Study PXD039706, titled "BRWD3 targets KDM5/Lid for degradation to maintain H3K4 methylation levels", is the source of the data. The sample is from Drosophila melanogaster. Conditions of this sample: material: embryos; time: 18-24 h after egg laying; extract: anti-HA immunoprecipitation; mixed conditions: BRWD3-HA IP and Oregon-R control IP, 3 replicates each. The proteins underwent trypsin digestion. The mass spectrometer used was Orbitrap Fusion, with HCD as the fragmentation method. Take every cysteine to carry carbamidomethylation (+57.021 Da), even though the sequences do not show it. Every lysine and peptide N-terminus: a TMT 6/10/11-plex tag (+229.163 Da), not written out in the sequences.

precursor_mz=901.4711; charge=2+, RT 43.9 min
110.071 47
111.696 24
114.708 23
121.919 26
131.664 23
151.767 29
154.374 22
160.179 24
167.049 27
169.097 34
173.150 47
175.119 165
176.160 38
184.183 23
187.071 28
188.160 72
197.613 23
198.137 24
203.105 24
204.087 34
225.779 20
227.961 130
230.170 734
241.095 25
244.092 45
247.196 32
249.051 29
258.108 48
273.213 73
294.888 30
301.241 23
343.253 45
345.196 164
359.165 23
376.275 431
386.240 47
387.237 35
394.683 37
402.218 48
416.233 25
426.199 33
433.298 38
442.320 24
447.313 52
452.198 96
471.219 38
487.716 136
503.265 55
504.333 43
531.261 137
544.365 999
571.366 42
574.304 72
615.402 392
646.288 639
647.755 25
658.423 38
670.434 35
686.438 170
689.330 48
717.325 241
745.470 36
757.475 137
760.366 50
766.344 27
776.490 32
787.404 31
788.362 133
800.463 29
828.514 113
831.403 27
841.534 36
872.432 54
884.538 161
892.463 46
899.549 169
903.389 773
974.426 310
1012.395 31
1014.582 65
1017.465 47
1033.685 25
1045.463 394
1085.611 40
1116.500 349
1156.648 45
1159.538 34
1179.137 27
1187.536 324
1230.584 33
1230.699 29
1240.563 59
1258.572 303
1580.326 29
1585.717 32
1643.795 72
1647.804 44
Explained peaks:
544.365 y3
903.389 b7
230.170 intact tag
646.288 b4
376.275 y1
1045.463 b9
615.402 y4
1116.500 b10
1187.536 b11
974.426 b8
1258.572 b12
717.325 b5
686.438 y5
899.549 y8
345.196 b1
757.475 y6
531.261 b3
788.362 b6
828.514 y7
1014.582 y9
1240.563 b12-H2O
503.265 a3
447.313 y2
760.366 a6
258.108 DAA internal
402.218 b2
689.330 a5
1017.465 a9
892.463 precursor-H2O++
1156.648 y11
1085.611 y10
169.097 AP internal
1159.538 a11
1230.584 a12
187.071 GE internal
Candidates, best first: {"DGEDAADAAAAAPAK": "very strong, 99%"}
Elemental formula: C70[13C]8H126N18[15N]2O28
Precursor error: +0.9 ppm
Explained intensity: 74%
Source protein: Bacchus (Bacc, Q9VQF7)
Precursor neutral mass: 1800.928 Da
Stretches of unproven order: none